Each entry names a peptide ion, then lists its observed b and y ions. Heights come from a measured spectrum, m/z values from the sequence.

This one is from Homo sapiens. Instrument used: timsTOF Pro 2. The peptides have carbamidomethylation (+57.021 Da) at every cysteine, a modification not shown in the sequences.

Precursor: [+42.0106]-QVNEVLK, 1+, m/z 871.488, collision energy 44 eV
(513.2303 100) b(4)
(612.2988 83) b(5)
(384.1878 52) b(3)
(359.2653 47) y(3)
(725.3828 21) b(6)
(260.1969 15) y(2)
(488.3079 8) y(4)

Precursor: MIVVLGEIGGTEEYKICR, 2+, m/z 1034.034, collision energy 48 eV
(344.2002 100) b(3)
(1212.5677 93) y(10)
(443.2686 90) b(4)
(335.1496 85) y(2)
(1325.6519 84) y(11)
(576.3286 59) y(4)
(868.4346 57) y(6)
(1624.7999 49) y(14)
(613.3742 39) b(6)
(1511.7158 39) y(13)
(742.4167 38) b(7)
(556.3527 34) b(5)
(448.2337 18) y(3)
(1155.5463 18) y(9)
(969.5438 16) b(10)
(1328.6766 16) b(13)

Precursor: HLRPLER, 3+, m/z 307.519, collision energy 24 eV
(514.2984 100) y(4)
(335.7034 79) y(5)++
(407.2514 60) b(3)
(417.2456 37) y(3)
(304.1616 27) y(2)
(251.1503 15) b(2)

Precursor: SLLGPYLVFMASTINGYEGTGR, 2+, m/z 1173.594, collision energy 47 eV
(853.3799 100) y(8)
(1121.6063 91) b(10)
(1356.6212 84) y(13)
(744.4291 83) b(7)
(682.3155 79) y(6)
(1192.6434 44) b(11)
(519.2521 43) y(5)
(1493.8073 40) b(14)
(631.3450 39) b(6)
(390.2096 29) y(4)
(1154.5437 27) y(11)
(966.4639 15) y(9)
(1503.6897 15) y(14)
(990.5659 13) b(9)
(1225.5808 13) y(12)

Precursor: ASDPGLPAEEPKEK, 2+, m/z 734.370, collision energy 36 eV
(501.3031 100) y(4)
(541.2617 99) b(6)
(428.1776 87) b(5)
(927.4782 81) y(8)
(1097.5837 69) y(10)
(371.1561 47) b(4)
(274.1034 38) b(3)
(759.3883 22) y(6)
(404.2504 20) y(3)
(1194.6365 18) y(11)
(830.4254 16) y(7)
(276.1554 11) y(2)
(1040.5623 10) y(9)
(630.3457 8) y(5)

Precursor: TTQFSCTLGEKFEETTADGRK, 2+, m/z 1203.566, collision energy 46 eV
(360.2354 100) y(3)
(475.2623 89) y(4)
(546.2994 81) y(5)
(478.2296 65) b(4)
(826.3400 53) b(7)
(877.4374 50) y(8)
(1580.7915 18) y(14)
(1529.6941 16) b(13)

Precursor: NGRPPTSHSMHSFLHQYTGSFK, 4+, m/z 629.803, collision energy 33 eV
(328.1728 100) b(3)
(830.4043 77) y(7)
(467.7281 71) b(9)++
(702.3457 54) y(6)
(657.8275 53) y(11)++
(539.2824 44) y(5)
(934.4490 42) b(9)
(645.2938 37) b(12)++
(710.3580 29) b(7)

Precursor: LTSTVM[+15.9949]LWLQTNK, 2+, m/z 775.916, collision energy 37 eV
(603.3461 100) y(5)
(362.2034 85) y(3)
(490.2620 73) y(4)
(1336.6930 73) y(11)
(403.2187 63) b(4)
(1049.5448 62) y(8)
(789.4254 47) y(6)
(1249.6609 47) y(10)
(649.3226 42) b(6)
(1061.5699 41) b(9)
(902.5094 26) y(7)
(948.4859 25) b(8)
(502.2871 24) b(5)
(762.4066 14) b(7)
(1148.6133 11) y(9)

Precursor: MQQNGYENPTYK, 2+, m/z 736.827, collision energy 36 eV
(622.3195 100) y(5)
(508.2766 91) y(4)
(971.4469 81) y(8)
(751.3621 46) y(6)
(310.1761 45) y(2)
(388.1649 44) b(3)
(1326.5419 44) b(11)
(260.1064 44) b(2)
(1213.5483 32) y(10)
(411.2238 30) y(3)
(965.3782 21) b(8)
(914.4254 19) y(7)
(502.2079 18) b(4)
(1085.4899 10) y(9)

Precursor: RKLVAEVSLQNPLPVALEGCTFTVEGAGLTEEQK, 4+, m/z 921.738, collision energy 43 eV
(619.8644 100) b(11)++
(1138.6252 100) b(21)++
(932.4683 91) y(9)
(697.4355 85) b(6)
(724.9328 78) b(13)++
(634.3043 73) y(5)
(562.8430 67) b(10)++
(1160.5793 54) y(11)
(796.5040 46) b(7)
(822.9934 46) b(15)++
(1262.6832 40) b(23)++
(442.2716 37) b(8)++
(875.4469 36) y(8)
(1061.5110 33) y(10)
(533.2566 15) y(4)

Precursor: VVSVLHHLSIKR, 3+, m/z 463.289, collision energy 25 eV
(595.3618 100) y(10)++
(753.4730 72) y(6)
(616.4141 47) y(5)
(445.7696 45) y(7)++
(551.8458 36) y(9)++
(503.3300 34) y(4)
(377.2401 33) y(6)++
(502.3116 33) y(8)++
(286.1761 26) b(3)
(607.3744 26) b(11)++
(1003.6160 18) y(8)
(416.2980 16) y(3)
(635.3875 8) b(6)
(644.8961 7) y(11)++
(890.5319 7) y(7)

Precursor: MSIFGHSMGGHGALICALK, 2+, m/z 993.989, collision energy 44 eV
(717.4327 100) y(6)
(491.2646 84) y(4)
(673.3126 76) b(6)
(760.3447 76) b(7)
(845.4913 74) y(8)
(1383.6296 74) b(14)
(331.2340 45) y(3)
(1314.6656 37) y(13)
(982.5502 35) y(9)
(1096.5931 34) y(11)
(604.3487 21) y(5)

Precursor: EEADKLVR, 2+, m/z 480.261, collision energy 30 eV
(387.2714 100) y(3)
(515.3664 58) y(4)
(274.1874 39) y(2)
(630.3933 33) y(5)
(701.4304 27) y(6)
(830.4730 12) y(7)
(330.1296 10) b(3)
(259.0925 8) b(2)

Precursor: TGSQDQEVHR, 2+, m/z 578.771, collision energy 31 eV
(312.1779 100) y(2)
(489.1940 83) b(5)
(540.2889 75) y(4)
(668.3475 74) y(5)
(746.2952 68) b(7)
(783.3744 65) y(6)
(998.4650 59) y(8)
(845.3635 40) b(8)
(411.2463 31) y(3)
(911.4330 15) y(7)